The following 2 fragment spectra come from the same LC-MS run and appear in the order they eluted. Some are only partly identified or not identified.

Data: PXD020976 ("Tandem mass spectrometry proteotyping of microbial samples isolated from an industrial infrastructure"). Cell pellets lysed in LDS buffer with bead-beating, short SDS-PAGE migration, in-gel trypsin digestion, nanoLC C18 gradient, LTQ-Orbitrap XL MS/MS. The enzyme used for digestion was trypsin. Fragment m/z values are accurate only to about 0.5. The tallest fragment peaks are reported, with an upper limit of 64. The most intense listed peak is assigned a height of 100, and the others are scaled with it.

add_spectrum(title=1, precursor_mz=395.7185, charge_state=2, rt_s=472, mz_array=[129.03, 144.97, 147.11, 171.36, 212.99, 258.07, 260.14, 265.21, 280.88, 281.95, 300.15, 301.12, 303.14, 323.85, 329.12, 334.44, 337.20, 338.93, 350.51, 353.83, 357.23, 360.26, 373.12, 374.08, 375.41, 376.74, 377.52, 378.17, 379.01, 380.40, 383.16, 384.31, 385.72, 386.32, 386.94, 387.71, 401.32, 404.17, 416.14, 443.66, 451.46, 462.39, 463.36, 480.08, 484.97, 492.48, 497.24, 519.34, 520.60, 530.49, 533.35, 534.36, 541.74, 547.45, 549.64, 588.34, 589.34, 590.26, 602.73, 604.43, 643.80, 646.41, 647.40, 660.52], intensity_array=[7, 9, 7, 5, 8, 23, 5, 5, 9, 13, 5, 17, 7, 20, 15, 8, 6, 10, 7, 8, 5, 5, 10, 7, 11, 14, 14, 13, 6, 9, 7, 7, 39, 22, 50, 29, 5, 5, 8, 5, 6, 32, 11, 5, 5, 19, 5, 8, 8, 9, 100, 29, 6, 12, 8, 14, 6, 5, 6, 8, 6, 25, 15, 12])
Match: SGLASVEK - more likely than not, 70%; else none of these - less likely, 30%
Fragment matches: b2 (144.97), y1 (147.11), b3 (258.07), y6^2+ (323.85), b4 (329.12), y3-18 (357.23), y3 (375.41), p-18^2+ (386.94), b5 (416.14), y4 (462.39), y4 isotope (463.36), b6-18 (497.24), y5 (533.35), y5 isotope (534.36), y6 (646.41)

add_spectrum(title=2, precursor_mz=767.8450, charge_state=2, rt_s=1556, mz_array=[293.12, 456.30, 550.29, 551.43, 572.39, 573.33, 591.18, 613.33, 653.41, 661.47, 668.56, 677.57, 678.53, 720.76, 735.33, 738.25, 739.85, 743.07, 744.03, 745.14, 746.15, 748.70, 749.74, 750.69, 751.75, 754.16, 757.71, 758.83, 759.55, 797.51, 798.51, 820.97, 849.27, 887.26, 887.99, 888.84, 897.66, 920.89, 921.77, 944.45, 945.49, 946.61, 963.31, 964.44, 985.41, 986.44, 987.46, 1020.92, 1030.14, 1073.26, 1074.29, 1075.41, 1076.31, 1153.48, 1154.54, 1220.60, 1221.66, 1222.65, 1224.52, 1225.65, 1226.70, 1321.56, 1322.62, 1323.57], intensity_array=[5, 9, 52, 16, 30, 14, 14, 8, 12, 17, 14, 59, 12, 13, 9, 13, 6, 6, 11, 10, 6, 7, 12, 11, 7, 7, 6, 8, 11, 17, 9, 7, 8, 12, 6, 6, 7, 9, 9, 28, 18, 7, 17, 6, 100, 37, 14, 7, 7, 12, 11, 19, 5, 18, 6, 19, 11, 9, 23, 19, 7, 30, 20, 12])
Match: no confident match